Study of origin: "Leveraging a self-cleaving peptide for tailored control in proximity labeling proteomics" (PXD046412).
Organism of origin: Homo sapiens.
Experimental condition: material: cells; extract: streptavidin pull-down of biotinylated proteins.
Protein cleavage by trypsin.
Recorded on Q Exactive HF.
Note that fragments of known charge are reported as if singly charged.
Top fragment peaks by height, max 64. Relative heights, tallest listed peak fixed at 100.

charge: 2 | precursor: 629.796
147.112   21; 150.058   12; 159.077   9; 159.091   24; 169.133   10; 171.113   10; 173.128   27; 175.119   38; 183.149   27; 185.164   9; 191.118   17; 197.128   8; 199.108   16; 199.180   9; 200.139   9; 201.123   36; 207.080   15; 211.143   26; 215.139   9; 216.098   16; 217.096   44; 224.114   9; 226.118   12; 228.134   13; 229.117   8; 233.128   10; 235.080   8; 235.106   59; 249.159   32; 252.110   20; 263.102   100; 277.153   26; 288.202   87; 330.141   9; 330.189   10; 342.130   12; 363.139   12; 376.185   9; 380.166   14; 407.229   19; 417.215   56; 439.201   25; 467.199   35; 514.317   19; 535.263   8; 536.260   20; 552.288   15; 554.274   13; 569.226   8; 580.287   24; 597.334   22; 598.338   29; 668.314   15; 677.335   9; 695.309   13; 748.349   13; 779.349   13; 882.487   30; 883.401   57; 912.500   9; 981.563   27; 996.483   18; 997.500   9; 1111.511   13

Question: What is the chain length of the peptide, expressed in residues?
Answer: Peptide length = 11 residues.

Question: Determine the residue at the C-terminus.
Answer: That is methionine (M).

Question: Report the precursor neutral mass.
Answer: 1257.577 Da. Working: subtract the proton mass 1.00728 from the m/z, then multiply by 2.

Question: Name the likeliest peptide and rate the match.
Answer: {"FDLSQNHPLGM": "high, 99%"}

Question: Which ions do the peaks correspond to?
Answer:
ion	m/z
y1	150.058
y2	207.080
y4	417.215
y5	554.274
y6	668.314
y8	883.401
y9	996.483
y10	1111.511
b2	263.102
b3	376.185
y7-NH3	779.349
a2	235.106
internal SQN	330.141
internal QNH	380.166
internal SQNH	467.199

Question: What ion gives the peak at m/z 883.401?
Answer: m/z 883.401 represents y8, namely the last 8 residues (SQNHPLGM), charge 1+.

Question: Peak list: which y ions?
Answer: y1, y2, y4, y5, y6, y8, y9 and y10.